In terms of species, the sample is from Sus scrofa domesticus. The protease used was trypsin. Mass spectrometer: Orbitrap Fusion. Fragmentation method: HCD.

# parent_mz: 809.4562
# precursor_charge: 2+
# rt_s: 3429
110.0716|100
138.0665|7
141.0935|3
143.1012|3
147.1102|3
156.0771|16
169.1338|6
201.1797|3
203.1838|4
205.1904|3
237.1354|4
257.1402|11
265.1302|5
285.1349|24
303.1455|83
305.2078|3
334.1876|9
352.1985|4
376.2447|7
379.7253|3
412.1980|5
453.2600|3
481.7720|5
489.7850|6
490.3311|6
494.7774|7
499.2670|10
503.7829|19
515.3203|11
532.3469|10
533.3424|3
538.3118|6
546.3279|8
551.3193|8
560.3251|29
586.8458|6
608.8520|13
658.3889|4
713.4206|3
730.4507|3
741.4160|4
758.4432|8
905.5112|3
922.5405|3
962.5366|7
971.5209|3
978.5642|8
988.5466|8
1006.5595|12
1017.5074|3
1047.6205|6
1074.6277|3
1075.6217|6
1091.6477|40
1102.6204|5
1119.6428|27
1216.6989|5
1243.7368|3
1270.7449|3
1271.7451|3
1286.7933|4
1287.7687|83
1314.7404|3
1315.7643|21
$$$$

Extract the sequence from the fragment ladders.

Converting the precursor at m/z 809.4562 (2+) to neutral mass gives 1616.898 Da.

From a start of one proton (1.007), the b ions read from the N-terminal end:
b1 376.2447: +375.2374 = A with the terminal +304.21
b2 532.3469: +156.1022 = R
b4 758.4432: +226.0963 = a gap consistent with E + P
b5 905.5112: +147.0680 = F
b6 1006.5595: +101.0483 = T
b7 1119.6428: +113.0833 = L/I
b8 1216.6989: +97.0561 = P
b9 1315.7643: +99.0654 = V
MH+ - H2O - last b ion: 284.13 = a gap consistent with F + H

Together the steps give (+304.21)-AR[226.0963 Da]FTLPV[284.13 Da], with each open stretch written as its mass. Mass does not tell L from I, so L stands for either.

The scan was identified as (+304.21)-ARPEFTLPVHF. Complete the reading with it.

- PE: calculated 226.095, observed 226.0963
- HF: calculated 284.127, observed 284.13
Calculated mass 1616.898 Da; observed 1616.898 Da.

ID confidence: 0.99
Fragment annotation: 303.1455 [y2] | 499.2670 [y4] | 376.2447 [b1] | 532.3469 [b2] | 758.4432 [b4] | 905.5112 [b5] | 453.2600 [b5²⁺] | 1006.5595 [b6] | 503.7829 [b6²⁺] | 1119.6428 [b7] | 560.3251 [b7²⁺] | 1216.6989 [b8] | 608.8520 [b8²⁺] | 1315.7643 [b9] | 658.3889 [b9²⁺] | 285.1349 [y2-H2O] | 515.3203 [b2-NH3] | 741.4160 [b4-NH3] | 988.5466 [b6-H2O] | 494.7774 [b6-H2O²⁺] | 1102.6204 [b7-NH3] | 551.3193 [b7-H2O²⁺] | 730.4507 [a4] | 978.5642 [a6] | 1091.6477 [a7] | 1287.7687 [a9] | 237.1354 [int. VH] | 334.1876 [int. PVH] | 110.0716 [immonium H]